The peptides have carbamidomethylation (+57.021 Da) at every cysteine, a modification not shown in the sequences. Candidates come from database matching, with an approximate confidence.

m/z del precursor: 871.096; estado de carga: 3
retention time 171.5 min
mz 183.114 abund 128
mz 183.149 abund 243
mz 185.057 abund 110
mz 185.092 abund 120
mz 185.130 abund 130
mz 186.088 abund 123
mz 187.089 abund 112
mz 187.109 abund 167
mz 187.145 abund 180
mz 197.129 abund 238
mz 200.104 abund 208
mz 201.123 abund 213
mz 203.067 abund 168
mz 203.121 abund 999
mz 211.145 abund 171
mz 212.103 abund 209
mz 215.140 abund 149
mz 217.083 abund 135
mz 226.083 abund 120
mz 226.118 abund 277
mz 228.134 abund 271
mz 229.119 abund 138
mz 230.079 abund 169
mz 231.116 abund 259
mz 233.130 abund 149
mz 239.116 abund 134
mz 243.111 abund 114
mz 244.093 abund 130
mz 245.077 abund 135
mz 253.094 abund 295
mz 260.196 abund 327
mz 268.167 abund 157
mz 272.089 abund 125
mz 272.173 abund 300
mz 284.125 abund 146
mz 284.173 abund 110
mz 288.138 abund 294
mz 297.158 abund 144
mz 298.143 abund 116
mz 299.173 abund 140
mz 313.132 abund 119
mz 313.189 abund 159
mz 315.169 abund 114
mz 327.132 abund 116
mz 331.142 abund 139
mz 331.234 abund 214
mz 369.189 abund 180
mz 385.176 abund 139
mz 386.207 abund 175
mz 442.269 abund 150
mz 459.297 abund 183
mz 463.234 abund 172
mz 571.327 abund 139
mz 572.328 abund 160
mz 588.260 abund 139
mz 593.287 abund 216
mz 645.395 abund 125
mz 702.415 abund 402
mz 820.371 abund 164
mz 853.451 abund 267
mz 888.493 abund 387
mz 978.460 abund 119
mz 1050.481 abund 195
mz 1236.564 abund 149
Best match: VMGADNPLHDWVSDSVWGSVQALK - 0.90
Modifications: none | Backbone bonds with an ion: 10 of 23 | Residues the ladder does not order: V1-M2, A4-D10, V12-V16, S19-V20, L23-K24
Fragment matches:
203.121 → a_2
231.116 → b_2
244.093 → internal-GAD
260.196 → y_2
288.138 → b_3
297.158 → internal-SVQ-H2O
299.173 → internal-VQA
313.132 → internal-WGS-H2O
313.189 → internal-QAL
315.169 → internal-SVQ
327.132 → internal-DNP
331.142 → internal-WGS
331.234 → y_3
386.207 → internal-SVQA
442.269 → y_4-NH3
459.297 → y_4
463.234 → internal-PLHD
645.395 → y_6
702.415 → y_7
888.493 → y_8
1050.481 → b_10
1236.564 → b_11

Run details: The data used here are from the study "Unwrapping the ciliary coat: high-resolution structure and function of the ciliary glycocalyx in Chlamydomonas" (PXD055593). The sample material stems from Chlamydomonas reinhardtii. Experimental condition: strain: M32; genotype: wild type; material: isolated cilia. The digestion used trypsin. Note that the data were acquired on Q Exactive HF with HCD fragmentation.